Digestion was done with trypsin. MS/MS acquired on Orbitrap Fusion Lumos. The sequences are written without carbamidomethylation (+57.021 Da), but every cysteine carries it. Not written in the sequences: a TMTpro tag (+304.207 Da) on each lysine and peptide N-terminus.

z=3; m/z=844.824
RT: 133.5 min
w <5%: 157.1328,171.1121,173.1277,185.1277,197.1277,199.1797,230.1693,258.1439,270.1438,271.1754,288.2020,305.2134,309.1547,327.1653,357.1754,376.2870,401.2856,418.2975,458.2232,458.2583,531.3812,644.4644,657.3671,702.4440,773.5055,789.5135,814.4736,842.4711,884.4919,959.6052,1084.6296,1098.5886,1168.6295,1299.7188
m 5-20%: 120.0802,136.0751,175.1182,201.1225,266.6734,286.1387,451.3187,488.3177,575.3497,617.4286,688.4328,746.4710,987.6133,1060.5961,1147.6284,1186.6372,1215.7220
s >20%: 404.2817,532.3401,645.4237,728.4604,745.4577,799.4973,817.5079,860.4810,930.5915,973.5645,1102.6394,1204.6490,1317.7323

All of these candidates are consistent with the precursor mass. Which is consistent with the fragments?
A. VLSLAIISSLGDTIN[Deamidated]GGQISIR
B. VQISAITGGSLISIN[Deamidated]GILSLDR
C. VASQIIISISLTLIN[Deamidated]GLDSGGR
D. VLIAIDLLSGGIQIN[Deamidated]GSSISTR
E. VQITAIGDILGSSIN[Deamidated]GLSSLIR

The answer is E, VQITAIGDILGSSIN[Deamidated]GLSSLIR.

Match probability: 0.99
Assigned peaks: 157.13 [int. AI-CO] | 171.11 [int. IG] | 173.13 [int. SI-CO] | 175.12 [y1] | 185.13 [int. AI] | 201.12 [int. SI] | 258.14 [int. LGS] | 271.18 [y2-NH3] | 286.14 [int. IGD] | 288.20 [y2] | 305.21 [cleaved tag] | 357.18 [int. AIGD] | 376.29 [a1] | 401.29 [y3] | 404.28 [b1] | 488.32 [y4] | 532.34 [b2] | 575.35 [y5] | 617.43 [a3] | 645.42 [b3] | 688.43 [y6] | 728.46 [b4-H2O] | 745.46 [y7] | 746.47 [b4] | 789.51 [a5] | 799.50 [b5-H2O] | 817.51 [b5] | 842.47 [y8-H2O] | 860.48 [y8] | 930.59 [b6] | 973.56 [y9] | 987.61 [b7] | 1060.60 [y10] | 1084.63 [b8-H2O] | 1102.64 [b8] | 1147.63 [y11] | 1186.64 [y12-H2O] | 1204.65 [y12] | 1215.72 [b9] | 1299.72 [y13-H2O] | 1317.73 [y13]